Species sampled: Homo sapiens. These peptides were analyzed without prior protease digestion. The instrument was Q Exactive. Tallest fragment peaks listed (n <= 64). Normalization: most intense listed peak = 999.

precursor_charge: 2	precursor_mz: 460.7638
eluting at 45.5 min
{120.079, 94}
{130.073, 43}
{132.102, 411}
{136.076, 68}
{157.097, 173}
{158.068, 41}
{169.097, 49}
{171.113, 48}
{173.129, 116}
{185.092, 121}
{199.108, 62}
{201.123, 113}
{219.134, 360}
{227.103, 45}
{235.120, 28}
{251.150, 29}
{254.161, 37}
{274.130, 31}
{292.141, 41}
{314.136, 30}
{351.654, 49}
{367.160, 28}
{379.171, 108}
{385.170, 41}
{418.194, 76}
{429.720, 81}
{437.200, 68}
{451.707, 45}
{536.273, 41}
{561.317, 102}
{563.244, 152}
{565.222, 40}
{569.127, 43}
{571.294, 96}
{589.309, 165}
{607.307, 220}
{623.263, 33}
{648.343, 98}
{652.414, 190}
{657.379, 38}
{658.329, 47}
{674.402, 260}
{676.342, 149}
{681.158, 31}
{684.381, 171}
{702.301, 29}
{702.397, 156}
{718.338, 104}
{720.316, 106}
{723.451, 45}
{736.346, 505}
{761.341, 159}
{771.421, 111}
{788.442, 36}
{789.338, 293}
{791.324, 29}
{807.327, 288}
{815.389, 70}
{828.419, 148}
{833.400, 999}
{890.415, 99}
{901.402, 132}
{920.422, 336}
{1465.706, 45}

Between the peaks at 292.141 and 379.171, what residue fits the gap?
The match is serine (S): gap 87.030, residue mass 87.032.

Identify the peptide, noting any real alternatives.
- GPHSPILSL (99%)

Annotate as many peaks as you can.
132.10: y1 +L
219.13: y2 +S
292.14: b3 +GPH
379.17: b4 +S
589.31: b6 +PI
702.40: b7 +L
201.12: y2-H2O
274.13: b3-H2O
571.29: b6-H2O
684.38: b7-H2O
771.42: b8-H2O
561.32: a6
674.40: a7